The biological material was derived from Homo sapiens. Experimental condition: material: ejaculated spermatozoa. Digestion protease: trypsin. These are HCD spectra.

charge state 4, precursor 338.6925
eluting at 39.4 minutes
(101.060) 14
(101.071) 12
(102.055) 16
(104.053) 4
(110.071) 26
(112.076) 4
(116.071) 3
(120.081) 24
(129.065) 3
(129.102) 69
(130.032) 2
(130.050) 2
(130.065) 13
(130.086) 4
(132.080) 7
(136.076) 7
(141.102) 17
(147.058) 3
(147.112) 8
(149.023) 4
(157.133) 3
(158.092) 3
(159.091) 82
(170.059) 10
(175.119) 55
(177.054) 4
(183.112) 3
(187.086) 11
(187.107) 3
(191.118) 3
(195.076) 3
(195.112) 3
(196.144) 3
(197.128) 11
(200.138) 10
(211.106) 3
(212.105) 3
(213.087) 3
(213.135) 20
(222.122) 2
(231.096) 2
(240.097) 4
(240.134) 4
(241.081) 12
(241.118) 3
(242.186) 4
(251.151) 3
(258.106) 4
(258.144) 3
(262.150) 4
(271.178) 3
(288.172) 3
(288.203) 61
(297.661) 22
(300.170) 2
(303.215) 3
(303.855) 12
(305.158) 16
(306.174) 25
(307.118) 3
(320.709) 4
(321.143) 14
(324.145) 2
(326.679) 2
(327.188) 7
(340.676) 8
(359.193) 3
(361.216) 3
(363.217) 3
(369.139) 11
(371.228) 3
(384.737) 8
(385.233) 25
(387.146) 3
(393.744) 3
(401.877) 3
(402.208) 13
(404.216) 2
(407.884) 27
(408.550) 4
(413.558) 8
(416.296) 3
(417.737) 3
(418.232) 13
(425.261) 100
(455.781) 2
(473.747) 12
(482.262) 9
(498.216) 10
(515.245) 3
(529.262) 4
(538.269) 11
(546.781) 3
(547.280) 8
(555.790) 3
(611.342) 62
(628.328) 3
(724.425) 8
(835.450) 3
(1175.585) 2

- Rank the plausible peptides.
  LKEEQIWHIR
Reliability: firm, 99%

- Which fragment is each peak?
  425.26 y3
159.09 Imm-W
611.34 y4
288.20 y2
175.12 y1
110.07 Imm-H
306.17 y4 2+
297.66 y4-NH3 2+
213.14 y3 2+
102.06 Imm-E
418.23 y6-NH3 2+
101.07 Imm-Q
482.26 b4-H2O
724.43 y5
413.56 y9 3+
547.28 y8-NH3 2+
240.13 internal-KE-H2O
242.19 b2
240.10 internal-EQ-H2O
258.11 internal-EQ
555.79 y8 2+
251.15 internal-HI
835.45 y6-NH3
546.78 y8-H2O 2+
258.14 internal-KE
158.09 y1-NH3
515.25 internal-KEEQ
628.33 b5
271.18 y2-NH3
371.23 b3
324.15 internal-WH
300.17 internal-IW

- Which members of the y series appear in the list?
  y1, y2, y3, y4, y5, y8 and y9.

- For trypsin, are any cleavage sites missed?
  1, namely after K2.

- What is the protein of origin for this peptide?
  Coiled-coil domain-containing protein 83 (CCDC83, Q8IWF9), residues 64 to 73.